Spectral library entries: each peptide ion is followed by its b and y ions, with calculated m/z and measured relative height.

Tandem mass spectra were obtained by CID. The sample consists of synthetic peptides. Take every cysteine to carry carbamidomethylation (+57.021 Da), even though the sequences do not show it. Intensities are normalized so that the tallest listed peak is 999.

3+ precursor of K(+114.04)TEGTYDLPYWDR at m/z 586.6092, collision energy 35
mz 175.119 intens 10 y(1);
mz 290.146 intens 20 y(2);
mz 344.193 intens 20 b(2);
mz 368.674 intens 999 y(5)++;
mz 397.688 intens 10 b(6)++;
mz 425.216 intens 110 y(6)++;
mz 455.201 intens 160 b(7)++;
mz 473.235 intens 40 b(3);
mz 476.225 intens 150 y(3);
mz 482.730 intens 20 y(7)++;
mz 511.743 intens 519 b(8)++;
mz 530.257 intens 10 b(4);
mz 560.269 intens 90 b(9)++;
mz 564.261 intens 60 y(8)++;
mz 631.305 intens 40 b(5);
mz 639.289 intens 160 y(4);
mz 641.801 intens 40 b(10)++;
mz 707.817 intens 10 y(11)++;
mz 734.841 intens 10 b(11)++;
mz 736.341 intens 969 y(5);
mz 792.354 intens 20 b(12)++;
mz 794.368 intens 30 b(6);
mz 849.425 intens 30 y(6);
mz 909.395 intens 190 b(7);
mz 964.452 intens 20 y(7);
mz 1022.479 intens 280 b(8)

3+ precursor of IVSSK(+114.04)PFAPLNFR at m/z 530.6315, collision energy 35
mz 213.160 intens 70 b(2);
mz 323.687 intens 140 y(5)++;
mz 359.206 intens 20 y(6)++;
mz 436.230 intens 20 y(3);
mz 437.245 intens 10 b(7)++;
mz 472.764 intens 30 b(8)++;
mz 481.266 intens 70 y(8)++;
mz 549.314 intens 10 y(4);
mz 602.335 intens 30 y(9)++;
mz 629.362 intens 20 b(5);
mz 646.367 intens 160 y(5);
mz 689.367 intens 999 y(11)++;
mz 717.404 intens 10 y(6);
mz 738.902 intens 20 y(12)++;
mz 944.520 intens 30 b(8);
mz 961.525 intens 30 y(8)

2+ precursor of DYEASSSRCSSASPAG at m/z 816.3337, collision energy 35
mz 244.129 intens 210 y(3);
mz 279.098 intens 10 b(2);
mz 331.161 intens 310 y(4);
mz 402.198 intens 30 y(5);
mz 408.140 intens 20 b(3);
mz 479.177 intens 30 b(4);
mz 489.230 intens 50 y(6);
mz 490.217 intens 10 y(10)++;
mz 566.209 intens 30 b(5);
mz 576.262 intens 40 y(7);
mz 577.249 intens 10 y(12)++;
mz 612.767 intens 20 y(13)++;
mz 651.257 intens 20 b(12)++;
mz 653.241 intens 10 b(6);
mz 677.289 intens 80 y(14)++;
mz 694.773 intens 180 b(13)++;
mz 736.293 intens 90 y(8);
mz 740.273 intens 20 b(7);
mz 743.299 intens 80 b(14)++;
mz 778.818 intens 539 b(15)++;
mz 892.394 intens 60 y(9);
mz 896.374 intens 110 b(8);
mz 979.426 intens 70 y(10);
mz 1056.405 intens 80 b(9);
mz 1066.458 intens 70 y(11);
mz 1143.437 intens 150 b(10);
mz 1153.490 intens 70 y(12);
mz 1224.527 intens 40 y(13);
mz 1230.469 intens 100 b(11);
mz 1301.506 intens 719 b(12);
mz 1388.538 intens 999 b(13)

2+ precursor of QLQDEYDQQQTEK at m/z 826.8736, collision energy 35
mz 276.155 intens 27 y(2);
mz 370.208 intens 54 b(3);
mz 377.203 intens 243 y(3);
mz 485.235 intens 27 b(4);
mz 505.262 intens 216 y(4);
mz 614.278 intens 81 b(5);
mz 633.320 intens 351 y(5);
mz 706.302 intens 270 y(11)++;
mz 761.379 intens 594 y(6);
mz 762.844 intens 189 y(12)++;
mz 777.341 intens 81 b(6);
mz 876.406 intens 999 y(7);
mz 892.368 intens 135 b(7);
mz 1020.427 intens 54 b(8);
mz 1039.469 intens 999 y(8);
mz 1148.485 intens 54 b(9);
mz 1168.512 intens 351 y(9);
mz 1276.544 intens 81 b(10);
mz 1283.539 intens 432 y(10);
mz 1377.592 intens 27 b(11);
mz 1411.597 intens 189 y(11);
mz 1506.634 intens 54 b(12)